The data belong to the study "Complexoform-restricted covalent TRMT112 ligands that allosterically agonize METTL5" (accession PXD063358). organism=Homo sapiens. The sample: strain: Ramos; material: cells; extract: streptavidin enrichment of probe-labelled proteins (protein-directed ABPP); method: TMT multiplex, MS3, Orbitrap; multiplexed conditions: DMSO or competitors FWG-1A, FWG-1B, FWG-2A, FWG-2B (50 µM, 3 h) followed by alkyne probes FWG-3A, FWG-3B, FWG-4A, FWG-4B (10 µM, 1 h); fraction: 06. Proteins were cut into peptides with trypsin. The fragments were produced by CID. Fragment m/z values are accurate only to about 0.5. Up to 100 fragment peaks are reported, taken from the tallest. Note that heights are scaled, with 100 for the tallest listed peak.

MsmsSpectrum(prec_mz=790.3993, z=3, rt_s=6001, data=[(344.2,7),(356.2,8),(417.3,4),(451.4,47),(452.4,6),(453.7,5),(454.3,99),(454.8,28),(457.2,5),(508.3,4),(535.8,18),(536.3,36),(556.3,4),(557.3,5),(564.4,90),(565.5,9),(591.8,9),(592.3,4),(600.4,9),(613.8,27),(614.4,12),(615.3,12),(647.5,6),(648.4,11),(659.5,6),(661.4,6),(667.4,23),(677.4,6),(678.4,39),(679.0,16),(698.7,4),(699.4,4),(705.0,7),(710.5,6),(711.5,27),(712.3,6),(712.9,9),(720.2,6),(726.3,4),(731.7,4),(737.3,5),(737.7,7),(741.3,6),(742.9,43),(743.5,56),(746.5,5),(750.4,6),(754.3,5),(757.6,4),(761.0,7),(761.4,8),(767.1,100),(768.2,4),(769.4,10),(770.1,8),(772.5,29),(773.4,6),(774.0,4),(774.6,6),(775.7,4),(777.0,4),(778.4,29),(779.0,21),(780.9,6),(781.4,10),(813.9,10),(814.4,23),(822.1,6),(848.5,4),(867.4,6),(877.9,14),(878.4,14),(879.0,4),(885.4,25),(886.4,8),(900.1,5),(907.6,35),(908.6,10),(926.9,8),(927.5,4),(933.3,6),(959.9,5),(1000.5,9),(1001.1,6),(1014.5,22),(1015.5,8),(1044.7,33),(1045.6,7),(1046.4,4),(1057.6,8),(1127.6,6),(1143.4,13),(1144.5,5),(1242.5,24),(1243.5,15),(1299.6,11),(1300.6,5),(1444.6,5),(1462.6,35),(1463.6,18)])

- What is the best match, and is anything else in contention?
  DVDDGLQAAEEVGYPVM(+15.99)IK(+304.21) 99%

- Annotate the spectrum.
  y5(2+) at 454.3, y2 at 564.4, y1 at 451.4, y10(2+) at 742.9, y9(2+) at 678.4, b14 at 1462.6, y5 at 907.6, y11(2+) at 778.4, y3 at 711.5, b9 at 885.4, b12 at 1242.5, b8 at 814.4, b10 at 1014.5, b14 iso1 at 1463.6, y6(2+) at 535.8, b12 iso1 at 1243.5, y13(2+) at 877.9, b11 at 1143.4, b6 at 615.3, b13 at 1299.6, y12(2+) at 813.9, y5 iso1 at 908.6, y2 iso1 at 565.5, b9 iso1 at 886.4, y3(2+) at 356.2, b10 iso1 at 1015.5, y3 iso1 at 712.3, b9-H2O at 867.4, y1 iso1 at 452.4, b14-H2O at 1444.6, b13 iso1 at 1300.6, b11 iso1 at 1144.5, b7-NH3 at 726.3

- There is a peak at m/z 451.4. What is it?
  m/z 451.4: y1, the last residue (K), charge 1+.

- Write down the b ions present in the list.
  b6, b8, b9, b10, b11, b12, b13 and b14.

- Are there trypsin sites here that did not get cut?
  No site was missed.

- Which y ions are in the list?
  y1, y2, y3, y5, y6, y9, y10, y11, y12 and y13.